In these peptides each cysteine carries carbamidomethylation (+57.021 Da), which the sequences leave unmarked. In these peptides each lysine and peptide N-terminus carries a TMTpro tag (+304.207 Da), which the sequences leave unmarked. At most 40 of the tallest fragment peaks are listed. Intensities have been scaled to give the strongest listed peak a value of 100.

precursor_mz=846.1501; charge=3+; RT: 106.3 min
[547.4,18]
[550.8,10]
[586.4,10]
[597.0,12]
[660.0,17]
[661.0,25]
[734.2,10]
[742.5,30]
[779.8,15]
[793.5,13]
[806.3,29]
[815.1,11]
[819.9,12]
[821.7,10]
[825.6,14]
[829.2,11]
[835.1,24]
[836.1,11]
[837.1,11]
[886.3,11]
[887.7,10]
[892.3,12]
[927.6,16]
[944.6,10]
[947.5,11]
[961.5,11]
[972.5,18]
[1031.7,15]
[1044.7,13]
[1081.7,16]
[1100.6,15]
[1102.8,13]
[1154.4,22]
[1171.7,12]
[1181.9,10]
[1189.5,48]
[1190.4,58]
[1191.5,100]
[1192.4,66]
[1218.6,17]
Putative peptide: AVTSANIQEFAGCKK [good, 90%]
PTMs: only the fixed ones | Chemical formula: C93[13C]21H189N23[15N]6O32S | Monoisotopic mass: 2535.4301 Da | Error: -0.6 ppm | Explained intensity: 15% | Bond coverage: 6 of 14 | Precursor neutral mass: 2535.428 Da | Stretches of unproven order: A1-V2, T3-A5, N6-I7, Q8-E9, G12-K15
What each peak is: y6++ at 660.0; b9 at 1218.6; y13++ at 1031.7; y4 at 1100.6; y5 at 1171.7; b7 at 961.5; y5++ at 586.4; y4++ at 550.8; b5 at 734.2

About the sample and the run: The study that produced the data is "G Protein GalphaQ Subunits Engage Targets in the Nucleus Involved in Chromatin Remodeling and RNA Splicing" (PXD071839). Source organism: Homo sapiens. Sample conditions: strain: HEK293A; material: cells; extract: streptavidin pulldown of biotinylated proteins; multiplexed conditions: Galphaq(Q209L)-TurboID, Galphaq(wild type)-TurboID, TurboID-CaaX control. Digest: trypsin. The fragmentation method was CID, and the measurements were made on Orbitrap Fusion. Fragments were measured at unit resolution, so match them within 0.5 m/z.